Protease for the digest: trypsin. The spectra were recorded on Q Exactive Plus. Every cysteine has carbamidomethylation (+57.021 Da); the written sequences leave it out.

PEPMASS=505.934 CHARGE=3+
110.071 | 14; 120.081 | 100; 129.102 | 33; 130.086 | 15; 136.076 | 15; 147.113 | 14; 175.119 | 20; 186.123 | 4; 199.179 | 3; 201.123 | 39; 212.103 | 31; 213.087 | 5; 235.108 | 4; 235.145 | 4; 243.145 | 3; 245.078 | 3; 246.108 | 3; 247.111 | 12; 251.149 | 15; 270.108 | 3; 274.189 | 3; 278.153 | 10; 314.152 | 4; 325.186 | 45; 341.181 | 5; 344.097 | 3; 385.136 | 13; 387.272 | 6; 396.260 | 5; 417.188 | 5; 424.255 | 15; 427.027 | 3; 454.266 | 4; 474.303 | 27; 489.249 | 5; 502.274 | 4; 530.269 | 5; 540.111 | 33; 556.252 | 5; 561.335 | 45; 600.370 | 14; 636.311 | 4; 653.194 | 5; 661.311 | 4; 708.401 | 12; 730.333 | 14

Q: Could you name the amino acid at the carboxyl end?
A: Arginine, symbol R.

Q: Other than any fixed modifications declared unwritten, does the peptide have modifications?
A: No, nothing to report.

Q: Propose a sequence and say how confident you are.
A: PNIVPDGDFSSLVR, 90%

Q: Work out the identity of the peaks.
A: [(120.081, "Imm-F"), (175.119, "y1"), (201.123, "int. SL"), (212.103, "b2"), (213.087, "int. PD"), (235.108, "int. FS"), (270.108, "int. PDG"), (274.189, "y2"), (325.186, "b3"), (385.136, "int. PDGD"), (387.272, "y3"), (396.260, "a4"), (424.255, "b4"), (474.303, "y4"), (561.335, "y5"), (708.401, "y6")]

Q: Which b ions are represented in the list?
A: b2, b3 and b4.

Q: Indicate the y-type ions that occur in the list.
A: y1, y2, y3, y4, y5 and y6.